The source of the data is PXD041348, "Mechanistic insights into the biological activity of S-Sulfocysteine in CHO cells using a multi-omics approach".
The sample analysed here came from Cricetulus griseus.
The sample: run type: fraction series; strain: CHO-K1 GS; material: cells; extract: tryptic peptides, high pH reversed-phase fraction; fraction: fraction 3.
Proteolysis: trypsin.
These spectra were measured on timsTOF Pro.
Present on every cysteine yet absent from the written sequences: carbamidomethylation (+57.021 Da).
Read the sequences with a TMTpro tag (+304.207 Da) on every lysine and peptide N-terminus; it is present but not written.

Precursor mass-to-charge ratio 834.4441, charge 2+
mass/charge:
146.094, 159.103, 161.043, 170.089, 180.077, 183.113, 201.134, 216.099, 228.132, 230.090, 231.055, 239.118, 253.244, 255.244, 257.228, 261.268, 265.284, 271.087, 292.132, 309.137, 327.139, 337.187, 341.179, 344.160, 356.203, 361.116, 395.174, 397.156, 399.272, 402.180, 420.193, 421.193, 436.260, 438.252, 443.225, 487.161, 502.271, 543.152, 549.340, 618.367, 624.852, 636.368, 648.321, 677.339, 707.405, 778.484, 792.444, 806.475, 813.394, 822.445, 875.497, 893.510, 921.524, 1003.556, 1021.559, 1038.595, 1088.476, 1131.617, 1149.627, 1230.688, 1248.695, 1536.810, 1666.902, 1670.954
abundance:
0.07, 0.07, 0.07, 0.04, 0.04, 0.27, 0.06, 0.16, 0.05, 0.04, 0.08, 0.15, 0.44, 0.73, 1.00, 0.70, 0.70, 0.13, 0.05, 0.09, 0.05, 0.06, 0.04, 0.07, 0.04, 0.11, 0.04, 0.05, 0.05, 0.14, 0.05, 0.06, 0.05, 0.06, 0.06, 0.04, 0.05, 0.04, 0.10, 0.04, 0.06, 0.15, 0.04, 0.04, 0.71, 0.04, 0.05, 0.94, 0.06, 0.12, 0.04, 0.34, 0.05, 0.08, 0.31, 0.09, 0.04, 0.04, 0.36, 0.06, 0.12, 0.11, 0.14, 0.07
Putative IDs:
  MLSAVSQQVQCI: 0.99
Mods: only the fixed ones | Chemical formula: C64[13C]7H123N17[15N]2O22S2 | Monoisotopic mass: 1666.8707 Da | Precursor mass error: +1.8 ppm | Matched intensity: 37% | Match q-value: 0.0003 | Cleavage: one end was not made by the enzyme | Residues the ladder does not order: none
Explained peaks: 292.132: y(2), 402.180: y(3)-H2O, 420.193: y(3), 436.260: b(1), 443.225: int VSQQ, 549.340: b(2), 618.367: b(3)-H2O, 636.368: b(3), 707.405: b(4), 778.484: a(5), 806.475: b(5), 875.497: b(6)-H2O, 893.510: b(6), 1003.556: b(7)-H2O, 1021.559: b(7), 1131.617: b(8)-H2O, 1149.627: b(8), 1230.688: b(9)-H2O, 1248.695: b(9), 1536.810: b(11)